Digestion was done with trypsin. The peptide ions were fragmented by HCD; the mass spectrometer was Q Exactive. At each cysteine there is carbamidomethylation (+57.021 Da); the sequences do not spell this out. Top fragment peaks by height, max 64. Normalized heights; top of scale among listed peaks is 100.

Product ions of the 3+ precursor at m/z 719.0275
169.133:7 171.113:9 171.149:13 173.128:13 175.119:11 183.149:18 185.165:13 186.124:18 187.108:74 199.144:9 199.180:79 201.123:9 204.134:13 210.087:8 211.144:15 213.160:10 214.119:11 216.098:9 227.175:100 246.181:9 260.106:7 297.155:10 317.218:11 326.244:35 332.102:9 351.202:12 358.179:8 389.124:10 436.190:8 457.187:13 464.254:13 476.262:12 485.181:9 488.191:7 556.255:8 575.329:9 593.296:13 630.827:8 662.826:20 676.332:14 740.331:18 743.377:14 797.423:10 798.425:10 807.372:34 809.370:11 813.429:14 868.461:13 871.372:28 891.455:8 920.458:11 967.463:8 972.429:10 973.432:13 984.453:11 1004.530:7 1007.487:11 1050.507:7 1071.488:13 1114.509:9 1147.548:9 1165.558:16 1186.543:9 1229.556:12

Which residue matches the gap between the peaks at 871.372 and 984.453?
Spacing 113.081 -> leucine or isoleucine (L/I), residue mass 113.084.

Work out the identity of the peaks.
a2 (199.180) | b2 (227.175) | y2 (246.181) | y5++ (297.155) | y3 (317.218) | b3 (326.244) | internal CGN (332.102) | internal CGNG (389.124) | y7++ (436.190) | y4 (464.254) | y5 (593.296) | y6-CH4SO (676.332) | y6 (740.331) | y7-CH4SO (807.372) | b8 (813.429) | y7 (871.372) | y8-CH4SO (920.458) | y8 (984.453) | y9-CH4SO (1007.487) | y9 (1071.488) | y11-CH4SO (1165.558) | y11 (1229.556)

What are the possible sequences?
ILVVCGNGLGTSLMM[Oxidation]EM[Oxidation]AVK
ID confidence: 0.98
Probable co-eluting peptide: KVDTDYSYVNVAAMYTLAK (3+), giving y7 (797.423) | b7 (809.370) | y8 (868.461) | b8 (972.429)